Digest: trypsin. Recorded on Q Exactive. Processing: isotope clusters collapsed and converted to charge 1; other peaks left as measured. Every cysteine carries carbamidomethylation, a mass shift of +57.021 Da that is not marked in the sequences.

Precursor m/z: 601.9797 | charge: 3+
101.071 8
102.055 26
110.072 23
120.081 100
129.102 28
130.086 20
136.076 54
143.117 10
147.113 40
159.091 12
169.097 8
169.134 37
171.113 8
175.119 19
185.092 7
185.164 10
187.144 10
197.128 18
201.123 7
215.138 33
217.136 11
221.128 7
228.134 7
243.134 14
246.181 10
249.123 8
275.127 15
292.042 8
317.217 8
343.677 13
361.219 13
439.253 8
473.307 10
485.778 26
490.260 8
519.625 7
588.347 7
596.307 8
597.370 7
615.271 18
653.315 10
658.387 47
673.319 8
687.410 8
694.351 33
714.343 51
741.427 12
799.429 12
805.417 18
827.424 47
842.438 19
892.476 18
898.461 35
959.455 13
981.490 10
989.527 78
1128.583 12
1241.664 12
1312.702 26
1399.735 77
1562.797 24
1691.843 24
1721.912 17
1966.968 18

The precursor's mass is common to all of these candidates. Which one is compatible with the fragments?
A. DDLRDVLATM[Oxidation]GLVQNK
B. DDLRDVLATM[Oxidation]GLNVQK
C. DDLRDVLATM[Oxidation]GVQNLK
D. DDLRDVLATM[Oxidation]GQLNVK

Candidate D, DDLRDVLATM[Oxidation]GQLNVK. Count the b and y ions that match: 7 for A, 7 for B, 7 for C and 9 for D.

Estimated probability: 99%
Fragment matches: 714.34 [b6] | 658.39 [y6] | 827.42 [b7] | 147.11 [y1] | 898.46 [b8] | 129.10 [y1-H2O] | 130.09 [y1-NH3] | 805.42 [y7] | 615.27 [b5] | 799.43 [a7] | 741.43 [y7-CH4SO] | 473.31 [y4] | 981.49 [b9-H2O] | 246.18 [y2] | 101.07 [immonium Q] | 596.31 [parent-NH3^3+]